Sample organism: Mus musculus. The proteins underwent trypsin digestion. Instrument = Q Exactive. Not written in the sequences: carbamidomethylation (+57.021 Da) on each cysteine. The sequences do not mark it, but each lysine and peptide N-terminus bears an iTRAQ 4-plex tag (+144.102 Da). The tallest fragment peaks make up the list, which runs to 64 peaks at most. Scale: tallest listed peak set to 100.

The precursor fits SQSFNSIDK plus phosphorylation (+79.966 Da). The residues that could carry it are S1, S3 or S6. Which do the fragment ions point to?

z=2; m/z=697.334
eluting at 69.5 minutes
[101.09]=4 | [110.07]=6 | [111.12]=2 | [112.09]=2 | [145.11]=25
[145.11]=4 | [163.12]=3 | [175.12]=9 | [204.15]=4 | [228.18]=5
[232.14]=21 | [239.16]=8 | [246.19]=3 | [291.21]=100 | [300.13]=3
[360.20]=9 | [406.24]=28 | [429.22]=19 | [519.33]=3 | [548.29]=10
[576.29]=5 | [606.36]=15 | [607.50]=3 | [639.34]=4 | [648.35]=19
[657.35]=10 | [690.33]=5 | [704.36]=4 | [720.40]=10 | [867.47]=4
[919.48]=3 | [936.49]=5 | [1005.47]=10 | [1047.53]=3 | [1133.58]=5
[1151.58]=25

The peptide is SQS[+79.9663]FNSIDK; the site is S3. Supporting ion data: b1 at 232.14 and b2 at 360.20. Fit: S3, not S1. When tested against y4 at 606.36, y5 at 720.40 and y6 at 867.47, the placement at S3 holds and the placement at S6 does not.

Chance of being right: 0.99
Peak annotations: [(145.11, "cleaved tag"), (204.15, "a1"), (232.14, "b1"), (291.21, "y1"), (360.20, "b2"), (406.24, "y2"), (429.22, "b3-H3PO4"), (519.33, "y3"), (576.29, "b4-H3PO4"), (606.36, "y4"), (648.35, "p-H3PO4²⁺"), (690.33, "b5-H3PO4"), (720.40, "y5"), (867.47, "y6"), (936.49, "y7-H3PO4"), (1005.47, "b8-H3PO4")]